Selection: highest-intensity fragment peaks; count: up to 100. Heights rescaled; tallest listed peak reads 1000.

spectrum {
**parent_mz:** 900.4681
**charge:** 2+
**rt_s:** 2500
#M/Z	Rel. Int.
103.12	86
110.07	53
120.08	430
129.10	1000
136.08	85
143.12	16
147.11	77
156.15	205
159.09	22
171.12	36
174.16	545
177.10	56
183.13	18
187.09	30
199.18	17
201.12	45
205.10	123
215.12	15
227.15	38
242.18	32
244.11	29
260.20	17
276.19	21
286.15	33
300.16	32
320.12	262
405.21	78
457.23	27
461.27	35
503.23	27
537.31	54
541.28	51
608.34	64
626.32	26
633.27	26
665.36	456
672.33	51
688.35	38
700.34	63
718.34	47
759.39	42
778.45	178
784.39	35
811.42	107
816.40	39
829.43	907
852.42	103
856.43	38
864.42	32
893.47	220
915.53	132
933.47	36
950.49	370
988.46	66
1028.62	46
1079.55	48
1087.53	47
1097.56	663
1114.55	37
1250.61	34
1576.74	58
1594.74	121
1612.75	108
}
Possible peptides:
- AM(+15.99)VVTGKFGDLGFNSLK | 99%
Elemental formula: C81H130N20O24S; Mass error: -3.9 ppm; Intensity explained: 50%; Bonds covered: 9 of 16; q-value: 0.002; Neutral mass: 1798.922 Da
Peak assignments:
* 147.11 = y1 +K
* 260.20 = y2 +L
* 461.27 = y4 +NS
* 608.34 = y5 +F
* 665.36 = y6 +G
* 778.45 = y7 +L
* 893.47 = y8 +D
* 950.49 = y9 +G
* 1097.56 = y10 +F
* 129.10 = y1-H2O
* 933.47 = y9-NH3
* 1079.55 = y10-H2O
* 856.43 = y16-NH3^2
* 320.12 = internal-FGD
* 120.08 = F immonium

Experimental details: Protein cleavage by trypsin.